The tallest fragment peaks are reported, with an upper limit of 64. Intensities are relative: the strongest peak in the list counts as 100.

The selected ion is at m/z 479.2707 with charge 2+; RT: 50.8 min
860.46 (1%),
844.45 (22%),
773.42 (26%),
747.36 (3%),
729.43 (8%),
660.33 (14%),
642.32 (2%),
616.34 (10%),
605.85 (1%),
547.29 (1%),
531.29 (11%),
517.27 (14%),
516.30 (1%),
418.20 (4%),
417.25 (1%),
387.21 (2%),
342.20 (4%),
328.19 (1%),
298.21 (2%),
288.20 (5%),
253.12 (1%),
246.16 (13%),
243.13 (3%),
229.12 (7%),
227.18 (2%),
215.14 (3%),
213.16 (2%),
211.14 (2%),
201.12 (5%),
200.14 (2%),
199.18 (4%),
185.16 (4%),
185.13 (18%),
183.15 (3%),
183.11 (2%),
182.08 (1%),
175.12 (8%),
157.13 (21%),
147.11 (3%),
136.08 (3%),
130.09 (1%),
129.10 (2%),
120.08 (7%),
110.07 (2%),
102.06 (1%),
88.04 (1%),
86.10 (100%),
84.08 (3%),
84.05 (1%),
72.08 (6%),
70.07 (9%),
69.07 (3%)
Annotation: imm(L/I) 86.10 | y_8 844.45 | y_5 517.27 | y_2 246.16 | y_6 616.34 | y_7 729.43 | y_1 175.12 | b_2 229.12 | imm(V) 72.08 | a_2 201.12 | y_4 418.20 | b_3 342.20 | IV-CO internal 185.16 | IV internal 213.16 | DIV internal 328.19 | imm(D) 88.04
First choice: IDIVVGDAR
Est. probability: 99%
Formula: C41H72N12O14 | Precursor error: -2.3 ppm | Matched intensity: 55% | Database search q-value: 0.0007

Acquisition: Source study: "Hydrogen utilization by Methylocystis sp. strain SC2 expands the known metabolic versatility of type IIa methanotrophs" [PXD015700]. The sample was taken from Methylocystis hydrogenophila. The sample: strain: SC2; material: cells. Digest: trypsin. The data come from Q Exactive.